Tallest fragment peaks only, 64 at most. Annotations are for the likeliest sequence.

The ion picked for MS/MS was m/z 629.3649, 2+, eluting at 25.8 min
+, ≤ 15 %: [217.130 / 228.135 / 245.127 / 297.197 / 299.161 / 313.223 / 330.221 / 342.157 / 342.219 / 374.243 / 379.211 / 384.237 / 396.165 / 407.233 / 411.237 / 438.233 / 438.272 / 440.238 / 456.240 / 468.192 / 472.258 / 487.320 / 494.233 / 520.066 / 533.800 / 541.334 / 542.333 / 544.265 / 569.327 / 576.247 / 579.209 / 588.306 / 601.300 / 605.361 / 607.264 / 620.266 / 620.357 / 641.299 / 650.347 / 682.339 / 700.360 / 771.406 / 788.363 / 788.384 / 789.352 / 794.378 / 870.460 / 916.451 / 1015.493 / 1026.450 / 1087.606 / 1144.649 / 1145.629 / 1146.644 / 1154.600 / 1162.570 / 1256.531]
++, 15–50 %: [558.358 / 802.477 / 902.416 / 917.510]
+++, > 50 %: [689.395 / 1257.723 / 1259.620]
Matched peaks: 374.243 [y4] | 487.320 [y5 +L] | 558.358 [y6 +A] | 689.395 [y7 +M] | 802.477 [y8 +I] | 917.510 [y9 +D] | 1087.606 [y11 +GL] | 1144.649 [y12 +G] | 228.135 [b3 +LGG] | 456.240 [b5 +LD] | 569.327 [b6 +I] | 700.360 [b7 +M] | 771.406 [b8 +A] | 541.334 [y6-17] | 438.233 [b5-18] | 620.357 [parent-18^2+] | 1257.723 [parent]
Top candidate: LGGLDIMALVAGK (99%)
Molecular formula: C56H100N14O16S | Monoisotopic mass: 1256.7162 Da | Precursor mass error: -0.8 ppm | Cleavages seen: 9 of 12 | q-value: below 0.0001 | Protein: Uncharacterized oxidoreductase YghA (Amuc_0777, B2UQ76) | Protein's organism: Akkermansia muciniphila

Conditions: The material is from Akkermansia muciniphila ATCC BAA-835. Recorded for this sample: strain: ATCC BAA-835; treatment: monoculture; medium: BHI base medium; material: cell pellet; time: 24 h. The protease used was trypsin. The measurements were made on timsTOF Pro.